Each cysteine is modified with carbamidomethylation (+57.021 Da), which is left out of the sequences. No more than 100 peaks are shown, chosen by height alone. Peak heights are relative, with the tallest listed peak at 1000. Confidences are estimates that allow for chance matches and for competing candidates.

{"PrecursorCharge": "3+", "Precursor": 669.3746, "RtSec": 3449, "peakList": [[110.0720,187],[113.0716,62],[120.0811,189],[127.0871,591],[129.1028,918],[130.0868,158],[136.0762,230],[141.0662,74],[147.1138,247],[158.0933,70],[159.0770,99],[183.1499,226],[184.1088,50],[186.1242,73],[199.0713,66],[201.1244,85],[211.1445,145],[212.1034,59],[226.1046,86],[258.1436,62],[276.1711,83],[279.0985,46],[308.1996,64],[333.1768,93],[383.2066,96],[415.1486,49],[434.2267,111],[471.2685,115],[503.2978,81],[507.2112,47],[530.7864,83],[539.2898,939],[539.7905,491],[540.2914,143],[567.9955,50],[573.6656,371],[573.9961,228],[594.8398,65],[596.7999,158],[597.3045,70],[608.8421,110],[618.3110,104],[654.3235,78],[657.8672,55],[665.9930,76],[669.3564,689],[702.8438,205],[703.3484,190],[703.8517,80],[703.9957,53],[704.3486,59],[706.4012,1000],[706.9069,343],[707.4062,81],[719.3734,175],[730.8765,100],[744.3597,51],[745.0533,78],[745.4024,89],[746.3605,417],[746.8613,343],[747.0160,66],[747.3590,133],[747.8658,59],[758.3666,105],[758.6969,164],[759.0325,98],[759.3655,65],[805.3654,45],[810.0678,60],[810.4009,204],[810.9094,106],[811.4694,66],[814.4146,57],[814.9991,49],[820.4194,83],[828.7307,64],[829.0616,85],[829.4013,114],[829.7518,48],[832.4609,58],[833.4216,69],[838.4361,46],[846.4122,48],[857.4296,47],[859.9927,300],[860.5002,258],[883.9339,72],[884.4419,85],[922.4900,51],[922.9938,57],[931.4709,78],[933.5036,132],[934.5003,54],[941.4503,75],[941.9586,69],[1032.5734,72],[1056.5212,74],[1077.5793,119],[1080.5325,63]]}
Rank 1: ASEPPLPPGKVTLTDVTQR - 99%
Precursor mass error: +8.7 ppm
Intensity explained: 24%
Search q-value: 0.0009
Measured neutral mass: 2005.102 Da
Assigned peaks:
mz,ion
706.40,y13 2+
573.67,y16 3+
706.91,y13 2+ isotope
859.99,y16 2+
860.50,y16 2+ isotope
574.00,y16 3+ isotope
719.37,y6
933.50,y8
159.08,b2
503.30,y4
707.41,y13 2+ 2nd isotope
141.07,b2-H2O
1032.57,y9
158.09,y1-NH3
811.47,y15 2+
308.20,int(PPL)
832.46,y7
657.87,y12 2+
934.50,y8 isotope

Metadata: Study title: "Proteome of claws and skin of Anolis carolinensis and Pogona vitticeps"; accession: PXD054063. Species listed for the study: Anolis carolinensis and Pogona vitticeps. The study tests whether genes linked to claws (hair keratin homologs and epidermal differentiation complex genes EDYM1 and EDCCs) are expressed as proteins in lizard claws. Claws or claw-bearing toes and skin of the green anole and bearded dragon were compared by shotgun proteomics. The sample: material: back skin. The digesting enzyme was trypsin. MS2 spectra: HCD, acquired on Orbitrap Exploris 480.